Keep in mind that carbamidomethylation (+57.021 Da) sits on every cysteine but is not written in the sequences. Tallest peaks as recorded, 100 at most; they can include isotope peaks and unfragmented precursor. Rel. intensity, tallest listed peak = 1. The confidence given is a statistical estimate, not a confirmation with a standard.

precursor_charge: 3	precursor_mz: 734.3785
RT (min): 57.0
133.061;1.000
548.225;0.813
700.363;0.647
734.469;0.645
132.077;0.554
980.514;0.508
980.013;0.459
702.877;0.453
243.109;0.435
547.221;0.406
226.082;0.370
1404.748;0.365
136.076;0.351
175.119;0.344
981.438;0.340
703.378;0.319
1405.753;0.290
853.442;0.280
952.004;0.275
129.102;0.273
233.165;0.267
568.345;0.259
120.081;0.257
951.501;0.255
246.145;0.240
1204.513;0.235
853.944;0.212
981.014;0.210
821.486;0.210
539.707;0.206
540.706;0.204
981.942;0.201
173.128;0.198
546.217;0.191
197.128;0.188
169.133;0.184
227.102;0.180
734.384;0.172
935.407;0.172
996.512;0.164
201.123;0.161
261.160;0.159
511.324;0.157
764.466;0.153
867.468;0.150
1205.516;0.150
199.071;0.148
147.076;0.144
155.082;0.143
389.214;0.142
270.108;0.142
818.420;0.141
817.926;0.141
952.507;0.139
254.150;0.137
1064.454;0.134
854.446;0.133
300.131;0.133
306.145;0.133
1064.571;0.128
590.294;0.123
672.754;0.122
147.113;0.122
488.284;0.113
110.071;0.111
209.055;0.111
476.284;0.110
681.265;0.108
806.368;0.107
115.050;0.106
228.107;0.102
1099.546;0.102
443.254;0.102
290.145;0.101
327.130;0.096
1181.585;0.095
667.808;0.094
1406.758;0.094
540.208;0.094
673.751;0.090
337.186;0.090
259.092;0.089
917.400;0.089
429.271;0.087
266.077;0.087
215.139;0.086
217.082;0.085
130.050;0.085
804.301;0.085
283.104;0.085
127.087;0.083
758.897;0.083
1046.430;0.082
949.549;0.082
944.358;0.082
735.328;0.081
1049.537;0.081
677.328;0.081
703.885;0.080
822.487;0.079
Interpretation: NQGPVATEPDKDQGPVGPGPLK
Confidence: very high, 99%
Modified residues: none
Molecular formula: C95H153N27O33
Bond coverage: 12 of 21
Source protein: Microtubule associated protein 6 (MAP6, E1B919)
Taxon: Bos taurus
Order not fixed by the main ion series: N1-Q2, P4-V5, T7-E8, P9-K11, P15-V16, P18-L21
Peak annotations: 129.102 is y1-H2O, 147.113 is y1, 226.082 is b2-NH3, 243.109 is b2, 254.150 is internal-GPV, 283.104 is b3-NH3, 300.131 is b3, 511.324 is y5, 568.345 is y6, 702.877 is y14++, 703.378 is y14++ M+1, 703.885 is y14++ M+2, 764.466 is y8, 817.926 is y16++, 818.420 is y16++ M+1, 821.486 is y9, 822.487 is y9 M+1, 853.442 is y17++, 853.944 is y17++ M+1, 854.446 is y17++ M+2, 949.549 is y10, 951.501 is y19++, 952.004 is y19++ M+1, 952.507 is y19++ M+2, 980.013 is y20++, 980.514 is y20++ M+1, 981.014 is y20++ M+2, 1064.571 is y11, 1404.748 is y14, 1405.753 is y14 M+1, 1406.758 is y14 M+2

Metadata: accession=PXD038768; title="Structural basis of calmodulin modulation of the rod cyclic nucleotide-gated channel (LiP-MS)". Material from Bos taurus was analysed. Limited proteolysis coupled to mass spectrometry (LiP-MS) was used to map structural changes in the rod cyclic nucleotide-gated channel when it binds calmodulin, directly in native bovine rod outer segment membranes. Membrane suspensions were incubated with increasing amounts of calmodulin (0-3 ug) and briefly digested with proteinase K (LiP), or mock-treated with water as trypsin-only controls, in quadruplicates. Conditions of this sample: material: rod outer segment membranes. Proteolysis was carried out with trypsin. Data were collected with HCD fragmentation on Orbitrap Exploris 480.